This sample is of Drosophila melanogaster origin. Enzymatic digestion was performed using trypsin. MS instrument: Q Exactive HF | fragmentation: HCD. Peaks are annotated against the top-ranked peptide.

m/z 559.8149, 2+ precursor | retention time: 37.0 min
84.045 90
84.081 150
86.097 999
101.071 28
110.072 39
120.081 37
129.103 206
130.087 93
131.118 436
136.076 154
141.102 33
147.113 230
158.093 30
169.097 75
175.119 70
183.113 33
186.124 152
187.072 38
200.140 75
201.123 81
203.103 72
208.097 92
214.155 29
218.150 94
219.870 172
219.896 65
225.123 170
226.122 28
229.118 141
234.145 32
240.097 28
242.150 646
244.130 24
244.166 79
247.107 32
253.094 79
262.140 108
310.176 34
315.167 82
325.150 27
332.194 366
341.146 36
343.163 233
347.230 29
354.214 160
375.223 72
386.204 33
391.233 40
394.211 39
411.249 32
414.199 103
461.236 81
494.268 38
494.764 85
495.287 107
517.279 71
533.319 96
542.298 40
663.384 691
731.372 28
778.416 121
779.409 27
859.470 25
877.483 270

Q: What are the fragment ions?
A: 147.113 [y(1)] | 310.176 [y(2)] | 495.287 [y(3)] | 663.384 [y(5)] | 332.194 [y(5)^2] | 778.416 [y(6)] | 877.483 [y(7)] | 242.150 [b(2)] | 129.103 [y(1)-18] | 130.087 [y(1)-17] | 859.470 [y(7)-18] | 494.268 [y(8)-18^2] | 494.764 [y(8)-17^2] | 225.123 [b(2)-17] | 214.155 [a(2)] | 141.102 [int PA-28] | 169.097 [int PA] | 343.163 [int QVD] | 354.214 [int PAK[Carbamidomethyl]] | 517.279 [int PAK[Carbamidomethyl]Y] | 84.045 [imm(Q-17)] | 84.081 [imm(K-17)] | 86.097 [imm(L/I)] | 101.071 [imm(Q)] | 136.076 [imm(Y)]

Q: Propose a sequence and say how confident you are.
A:
1. LQVDPAK[Carbamidomethyl]YK, probability 0.90

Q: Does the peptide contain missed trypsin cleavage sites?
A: None present.

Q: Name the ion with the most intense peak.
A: The peak at m/z 86.097 belongs to imm(L/I), i.e. the immonium ion of leucine or isoleucine.

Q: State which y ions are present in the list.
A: y1, y2, y3, y5, y6 and y7.

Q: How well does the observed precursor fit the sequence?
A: Calculation gives m/z 559.8139, hence an error of +1.9 ppm.